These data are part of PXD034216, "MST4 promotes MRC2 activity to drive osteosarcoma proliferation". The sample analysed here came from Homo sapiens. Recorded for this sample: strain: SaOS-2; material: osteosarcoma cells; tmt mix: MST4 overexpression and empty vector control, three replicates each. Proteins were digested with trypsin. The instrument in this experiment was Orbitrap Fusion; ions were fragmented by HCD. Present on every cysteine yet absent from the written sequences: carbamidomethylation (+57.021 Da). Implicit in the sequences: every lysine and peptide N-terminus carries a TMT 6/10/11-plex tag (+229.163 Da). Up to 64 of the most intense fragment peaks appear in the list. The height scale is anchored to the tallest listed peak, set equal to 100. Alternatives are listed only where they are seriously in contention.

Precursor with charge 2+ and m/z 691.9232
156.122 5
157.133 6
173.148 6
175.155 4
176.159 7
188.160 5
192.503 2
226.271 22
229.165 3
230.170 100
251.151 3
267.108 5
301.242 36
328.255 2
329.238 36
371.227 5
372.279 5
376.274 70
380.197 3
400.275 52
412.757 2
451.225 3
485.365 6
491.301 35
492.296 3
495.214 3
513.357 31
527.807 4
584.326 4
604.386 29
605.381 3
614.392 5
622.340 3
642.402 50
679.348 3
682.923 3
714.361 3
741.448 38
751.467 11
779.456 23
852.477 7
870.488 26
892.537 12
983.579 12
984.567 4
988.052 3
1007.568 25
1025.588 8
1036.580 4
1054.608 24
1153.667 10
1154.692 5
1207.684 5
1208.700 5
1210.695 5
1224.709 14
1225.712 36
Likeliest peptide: VAIEHLDK
Reliability: 99%
Modified residues: only the fixed ones; Monoisotopic mass: 1381.8335 Da; Mass error: -1.2 ppm; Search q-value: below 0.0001; Source protein: T-complex protein 1 subunit epsilon (CCT5, P48643); Position in protein: 143-150; Species: Homo sapiens; Residues the ladder does not order: none
Fragment assignments:
| m/z | ion |
|---|---|
| 230.170 | tag ion |
| 251.151 | internal HL |
| 267.108 | internal EH |
| 301.242 | a1 |
| 329.238 | b1 |
| 371.227 | y4²⁺ |
| 372.279 | a2 |
| 376.274 | y1 |
| 400.275 | b2 |
| 485.365 | a3 |
| 491.301 | y2 |
| 513.357 | b3 |
| 527.807 | y7²⁺ |
| 604.386 | y3 |
| 642.402 | b4 |
| 682.923 | precursor-H2O²⁺ |
| 741.448 | y4 |
| 751.467 | a5 |
| 779.456 | b5 |
| 852.477 | y5-H2O |
| 870.488 | y5 |
| 892.537 | b6 |
| 983.579 | y6 |
| 1007.568 | b7 |
| 1054.608 | y7 |